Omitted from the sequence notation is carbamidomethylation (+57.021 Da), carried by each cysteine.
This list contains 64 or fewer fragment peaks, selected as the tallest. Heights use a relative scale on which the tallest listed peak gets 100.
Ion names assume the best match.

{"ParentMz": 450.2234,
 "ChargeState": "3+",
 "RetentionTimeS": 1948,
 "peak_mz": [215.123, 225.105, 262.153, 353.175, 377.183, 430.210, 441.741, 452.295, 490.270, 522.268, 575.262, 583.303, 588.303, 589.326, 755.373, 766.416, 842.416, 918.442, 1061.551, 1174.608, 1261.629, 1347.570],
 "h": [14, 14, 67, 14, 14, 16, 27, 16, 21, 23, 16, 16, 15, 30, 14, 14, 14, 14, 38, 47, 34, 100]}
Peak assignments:
  262.153 y2
  377.183 y3
  430.210 b8++
  490.270 y4
  522.268 y9-H2O++
  589.326 y5
  1174.608 y10
  1261.629 y11
Sequence: SSLSHTM(+15.99)VIDSR [99%]
Elemental formula: C54H93N17O21S; Calculated mass: 1347.6453 Da; Cleavages seen: 6 of 11; Precursor neutral mass: 1347.648 Da; Residues whose order the peaks leave open: L3-M7, S11-R12

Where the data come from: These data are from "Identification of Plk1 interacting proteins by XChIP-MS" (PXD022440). Sample source (organism): Xenopus laevis. Conditions of this sample: material: chromatin immunoprecipitate from sperm nuclei replicated in egg extract; extract: formaldehyde cross-linked chromatin immunoprecipitation, in-gel tryptic digest. The enzyme used for digestion was trypsin. The experiment used TripleTOF 4600 as its mass spectrometer.